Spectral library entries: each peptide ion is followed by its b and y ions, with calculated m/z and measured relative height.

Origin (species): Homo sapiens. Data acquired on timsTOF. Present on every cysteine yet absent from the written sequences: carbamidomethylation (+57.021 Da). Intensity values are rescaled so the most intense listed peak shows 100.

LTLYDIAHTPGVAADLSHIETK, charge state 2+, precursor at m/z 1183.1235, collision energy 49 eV
-----
377.203, 24 y3
606.313, 11 b5
719.397, 21 b6
790.435, 19 b7
827.462, 9 y7
927.493, 7 b8
1028.541, 12 b9
1182.615, 16 b11
1183.632, 100 y11
1240.653, 19 y12
1337.706, 11 y13
1438.754, 12 y14
1538.785, 22 b15
-----

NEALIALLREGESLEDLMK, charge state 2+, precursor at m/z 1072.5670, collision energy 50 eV
-----
391.237, 53 y3
428.214, 33 b4
506.264, 100 y4
612.335, 41 b6
635.307, 64 y5
725.419, 32 b7
964.466, 54 y8
-----

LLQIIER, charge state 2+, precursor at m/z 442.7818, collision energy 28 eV
-----
227.175, 5 b2
304.162, 8 y2
355.234, 10 b3
417.246, 27 y3
468.318, 11 b4
530.330, 25 y4
658.388, 100 y5
771.472, 17 y6
-----